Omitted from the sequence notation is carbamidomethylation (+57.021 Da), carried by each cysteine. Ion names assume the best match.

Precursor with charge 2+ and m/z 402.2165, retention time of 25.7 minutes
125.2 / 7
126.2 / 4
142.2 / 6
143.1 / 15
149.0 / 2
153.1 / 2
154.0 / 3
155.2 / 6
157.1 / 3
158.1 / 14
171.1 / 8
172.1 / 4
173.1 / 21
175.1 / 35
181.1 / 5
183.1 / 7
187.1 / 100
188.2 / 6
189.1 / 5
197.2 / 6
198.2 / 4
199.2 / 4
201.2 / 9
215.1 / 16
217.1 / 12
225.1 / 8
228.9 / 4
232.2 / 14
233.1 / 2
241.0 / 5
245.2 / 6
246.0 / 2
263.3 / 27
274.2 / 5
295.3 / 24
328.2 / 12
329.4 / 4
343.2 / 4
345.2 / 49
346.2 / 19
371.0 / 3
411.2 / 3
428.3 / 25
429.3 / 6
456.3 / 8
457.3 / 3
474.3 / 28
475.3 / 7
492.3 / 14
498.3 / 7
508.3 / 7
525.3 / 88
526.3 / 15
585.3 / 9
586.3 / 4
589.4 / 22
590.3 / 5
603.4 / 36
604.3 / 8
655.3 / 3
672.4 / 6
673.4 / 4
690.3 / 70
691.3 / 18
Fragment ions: 175.1: y1 +R; 232.2: y2 +G; 345.2: y3 +L; 474.3: y4 +E; 603.4: y5 +E; 690.3: y6 +S; 201.2: b2 +LS; 157.1: y1-18; 158.1: y1-17; 215.1: y2-17; 328.2: y3-17; 456.3: y4-18; 585.3: y5-18; 672.4: y6-18; 183.1: b2-18; 173.1: a2; 475.3: y4 M+1; 604.3: y5 M+1; 691.3: y6 M+1
Call: LSEELGR
Probability correct: 99%
Runners-up: none
Chemical formula: C33H58N10O13
Monoisotopic mass: 802.4185 Da
Matched intensity: 42%
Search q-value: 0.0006
Source protein: Bifunctional protein GlmU (glmU, A0R3C7)
Observed mass: 802.418 Da

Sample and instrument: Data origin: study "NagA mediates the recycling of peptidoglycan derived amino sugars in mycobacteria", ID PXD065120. Source organism: Mycolicibacterium smegmatis. The proteins had been digested by trypsin. Data acquired on Orbitrap Fusion. Expect fragment mass errors of up to 0.5 m/z.